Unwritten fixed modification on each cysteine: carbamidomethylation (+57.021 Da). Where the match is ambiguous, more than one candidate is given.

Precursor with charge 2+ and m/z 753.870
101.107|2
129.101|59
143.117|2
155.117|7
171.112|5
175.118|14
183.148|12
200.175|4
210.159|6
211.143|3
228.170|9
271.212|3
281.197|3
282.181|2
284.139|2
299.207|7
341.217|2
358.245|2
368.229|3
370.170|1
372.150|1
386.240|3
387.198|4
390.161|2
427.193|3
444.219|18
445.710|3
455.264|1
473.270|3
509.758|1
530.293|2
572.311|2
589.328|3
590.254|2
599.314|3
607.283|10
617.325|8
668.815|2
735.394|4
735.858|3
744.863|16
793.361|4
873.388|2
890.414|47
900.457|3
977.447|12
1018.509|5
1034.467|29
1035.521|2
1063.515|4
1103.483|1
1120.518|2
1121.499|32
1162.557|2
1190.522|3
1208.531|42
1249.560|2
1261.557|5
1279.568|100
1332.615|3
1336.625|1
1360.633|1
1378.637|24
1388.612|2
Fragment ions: 175.118 -> y1 +R, 387.198 -> y3 +PD, 444.219 -> y4 +G, 607.283 -> y5 +Y, 793.361 -> y6 +W, 890.414 -> y7 +P, 445.710 -> y7++, 977.447 -> y8 +S, 1034.467 -> y9 +G, 1121.499 -> y10 +S, 1208.531 -> y11 +S, 1279.568 -> y12 +A, 1378.637 -> y13 +V, 228.170 -> b2 +KV, 299.207 -> b3 +A, 386.240 -> b4 +S, 473.270 -> b5 +S, 530.293 -> b6 +G, 617.325 -> b7 +S, 900.457 -> b9 +PW, 1063.515 -> b10 +Y, 1332.615 -> b13 +GPD, 370.170 -> y3-NH3, 427.193 -> y4-NH3, 590.254 -> y5-NH3, 873.388 -> y7-NH3, 1103.483 -> y10-H2O, 1190.522 -> y11-H2O, 1261.557 -> y12-H2O, 1360.633 -> y13-H2O, 210.159 -> b2-H2O, 211.143 -> b2-NH3, 281.197 -> b3-H2O, 282.181 -> b3-NH3, 368.229 -> b4-H2O, 455.264 -> b5-H2O, 599.314 -> b7-H2O, 101.107 -> a1, 200.175 -> a2, 271.212 -> a3, 358.245 -> a4, 589.328 -> a7, 1035.521 -> a10, 744.863 -> precursor-H2O++, 143.117 -> VA-CO internal, 171.112 -> VA internal, 284.139 -> PW internal
Putative peptide: KVASSGSPWYGPDR 99%
PTMs: none
Molecular formula: C67H99N19O21
Cleavages seen: 12 of 13

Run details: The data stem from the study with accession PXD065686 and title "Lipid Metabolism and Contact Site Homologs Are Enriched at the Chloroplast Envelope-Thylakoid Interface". Organism(s): Lathyrus oleraceus. Conditions of this sample: material: chloroplast membrane fraction; extract: sucrose gradient membrane fraction, in-gel tryptic digest. Protein digestion was performed with trypsin. Acquisition was done on Orbitrap Eclipse.